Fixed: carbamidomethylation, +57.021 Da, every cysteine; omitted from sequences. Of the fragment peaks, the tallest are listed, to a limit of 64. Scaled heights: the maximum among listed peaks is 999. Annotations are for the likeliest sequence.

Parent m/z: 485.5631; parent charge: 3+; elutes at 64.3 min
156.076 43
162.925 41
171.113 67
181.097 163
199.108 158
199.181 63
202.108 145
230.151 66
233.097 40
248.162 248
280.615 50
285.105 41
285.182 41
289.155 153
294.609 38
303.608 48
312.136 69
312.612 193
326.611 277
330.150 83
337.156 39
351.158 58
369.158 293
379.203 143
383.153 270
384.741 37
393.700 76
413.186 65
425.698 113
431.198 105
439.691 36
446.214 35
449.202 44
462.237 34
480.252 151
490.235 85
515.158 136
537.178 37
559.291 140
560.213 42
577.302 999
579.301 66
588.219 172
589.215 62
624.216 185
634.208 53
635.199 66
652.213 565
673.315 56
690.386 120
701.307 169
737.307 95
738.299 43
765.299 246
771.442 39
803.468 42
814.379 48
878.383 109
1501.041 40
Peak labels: y2 = 248.162; y3 = 379.203; y4 = 480.252; y5 = 577.302; y5^2+ = 289.155; y6 = 690.386; y7 = 803.468; b4 = 515.158; b5 = 652.213; b5^2+ = 326.611; b6 = 765.299; b6^2+ = 383.153; b7 = 878.383; b7^2+ = 439.691; y2-18 = 230.151; y3-18^2+ = 181.097; y4-18 = 462.237; y5-18 = 559.291; b5-64 = 588.219; b5-18 = 634.208; a5 = 624.216; a6 = 737.307; int PT-28 = 171.113; int PT = 199.108; int TM = 233.097; int PTM-18 = 312.136; int PTM = 330.150; int PTMT = 431.198
Top candidate: DDHM[Oxidation]HLIPTMTK
Match confidence: confident
Elemental formula: C61H99N17O20S2 | Theoretical neutral mass: 1453.6694 Da | Cleavages seen: 7 of 11 | Protein's organism: Homo sapiens | Termini: one end was not made by the enzyme | Residues the ladder does not order: D1-M4, T11-K12

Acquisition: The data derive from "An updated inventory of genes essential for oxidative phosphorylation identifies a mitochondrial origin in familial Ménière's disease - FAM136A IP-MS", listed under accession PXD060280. Species: Homo sapiens. Proteins were cut into peptides with trypsin. Spectra from Orbitrap Exploris 480, fragmentation method HCD.